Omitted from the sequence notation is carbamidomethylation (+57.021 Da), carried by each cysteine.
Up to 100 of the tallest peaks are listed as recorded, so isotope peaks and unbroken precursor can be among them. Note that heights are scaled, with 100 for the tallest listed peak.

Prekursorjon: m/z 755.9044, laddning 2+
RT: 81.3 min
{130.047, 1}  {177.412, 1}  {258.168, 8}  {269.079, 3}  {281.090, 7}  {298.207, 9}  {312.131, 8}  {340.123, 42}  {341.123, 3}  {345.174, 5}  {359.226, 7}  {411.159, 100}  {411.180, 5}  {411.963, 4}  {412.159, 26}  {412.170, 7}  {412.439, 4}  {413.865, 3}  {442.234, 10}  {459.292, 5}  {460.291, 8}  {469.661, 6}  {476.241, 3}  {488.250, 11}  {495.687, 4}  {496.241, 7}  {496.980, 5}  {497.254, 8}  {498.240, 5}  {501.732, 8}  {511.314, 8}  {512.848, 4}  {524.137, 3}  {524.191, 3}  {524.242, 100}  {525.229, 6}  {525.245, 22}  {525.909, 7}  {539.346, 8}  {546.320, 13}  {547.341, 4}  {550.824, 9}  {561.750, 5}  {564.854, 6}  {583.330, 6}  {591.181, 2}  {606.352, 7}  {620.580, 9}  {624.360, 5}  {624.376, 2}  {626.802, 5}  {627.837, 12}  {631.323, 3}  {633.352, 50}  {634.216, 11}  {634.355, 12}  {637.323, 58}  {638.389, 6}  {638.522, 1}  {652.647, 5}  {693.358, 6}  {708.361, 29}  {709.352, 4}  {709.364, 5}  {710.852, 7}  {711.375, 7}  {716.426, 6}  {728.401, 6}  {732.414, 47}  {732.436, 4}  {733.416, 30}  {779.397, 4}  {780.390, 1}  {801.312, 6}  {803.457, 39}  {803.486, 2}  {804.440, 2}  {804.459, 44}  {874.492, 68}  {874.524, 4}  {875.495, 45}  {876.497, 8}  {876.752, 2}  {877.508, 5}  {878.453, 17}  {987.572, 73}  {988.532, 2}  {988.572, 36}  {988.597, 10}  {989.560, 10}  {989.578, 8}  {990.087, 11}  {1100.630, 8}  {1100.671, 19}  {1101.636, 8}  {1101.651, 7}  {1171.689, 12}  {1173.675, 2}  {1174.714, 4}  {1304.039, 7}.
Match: ND[Dehydrated]GAAILAAVSSIAQK (confidence 0.85)
Mods: dehydration on D2; Intensity explained: 66%; Bond coverage: 9 of 15; Measured neutral mass: 1509.794 Da; Residues the ladder does not order: N1-A4, I13-K16
Identified fragments:
int. AIL	298.207
b_4	340.123
b_4 isotope	341.123
int. AVSS	345.174
b_5	411.159
b_5 isotope	412.159
y_4	459.292
b_6	524.242
b_6 isotope	525.245
y_5	546.320
y_6	633.352
y_6 isotope	634.355
b_7	637.323
b_8	708.361
b_8 isotope	709.364
y_7	732.414
y_7 isotope	733.416
b_9	779.397
y_8	803.457
y_9	874.492
y_9 isotope	875.495
y_9 2nd isotope	876.497
y_9 3rd isotope	877.508
y_10	987.572
y_10 isotope	988.572
y_10 2nd isotope	989.578
y_11	1100.671
y_12	1171.689

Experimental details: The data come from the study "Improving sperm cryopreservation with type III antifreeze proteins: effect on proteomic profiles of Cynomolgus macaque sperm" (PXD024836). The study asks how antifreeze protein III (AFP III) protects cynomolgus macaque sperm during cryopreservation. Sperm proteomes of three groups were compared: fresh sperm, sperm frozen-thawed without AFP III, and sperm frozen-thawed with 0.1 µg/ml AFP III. Sample conditions: organism: Macaca fascicularis; material: sperm. Proteins were proteolysed with trypsin. The data come from timsTOF Pro.